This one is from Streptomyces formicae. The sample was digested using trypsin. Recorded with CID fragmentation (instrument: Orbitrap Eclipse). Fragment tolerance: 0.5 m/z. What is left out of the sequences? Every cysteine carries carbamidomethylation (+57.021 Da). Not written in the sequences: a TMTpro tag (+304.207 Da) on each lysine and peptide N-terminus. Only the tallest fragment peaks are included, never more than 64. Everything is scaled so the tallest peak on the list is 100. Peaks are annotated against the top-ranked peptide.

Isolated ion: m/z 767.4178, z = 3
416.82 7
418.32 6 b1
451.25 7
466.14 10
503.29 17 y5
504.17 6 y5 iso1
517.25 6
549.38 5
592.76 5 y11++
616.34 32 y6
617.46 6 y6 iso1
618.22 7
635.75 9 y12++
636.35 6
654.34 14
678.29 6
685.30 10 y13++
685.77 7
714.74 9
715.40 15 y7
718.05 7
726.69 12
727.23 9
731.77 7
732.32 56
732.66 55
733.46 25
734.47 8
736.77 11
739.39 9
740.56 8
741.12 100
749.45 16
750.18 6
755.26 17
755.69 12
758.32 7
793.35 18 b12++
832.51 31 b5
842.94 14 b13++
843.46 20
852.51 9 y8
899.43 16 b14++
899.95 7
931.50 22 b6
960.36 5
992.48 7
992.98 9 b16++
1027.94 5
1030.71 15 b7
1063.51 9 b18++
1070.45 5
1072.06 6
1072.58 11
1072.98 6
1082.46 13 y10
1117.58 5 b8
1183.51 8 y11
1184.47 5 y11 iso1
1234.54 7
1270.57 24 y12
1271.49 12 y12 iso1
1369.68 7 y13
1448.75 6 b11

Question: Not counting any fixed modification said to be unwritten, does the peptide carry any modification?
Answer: Modifications to report: none.

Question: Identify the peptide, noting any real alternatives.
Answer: LVTDVVVSTDDHVIGEAAR (confident)

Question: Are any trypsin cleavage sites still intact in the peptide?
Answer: No, none.

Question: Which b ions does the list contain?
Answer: b1, b5, b6, b7, b8, b11, b12, b13, b14, b16 and b18.

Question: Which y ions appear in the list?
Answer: y5, y6, y7, y8, y10, y11, y12 and y13.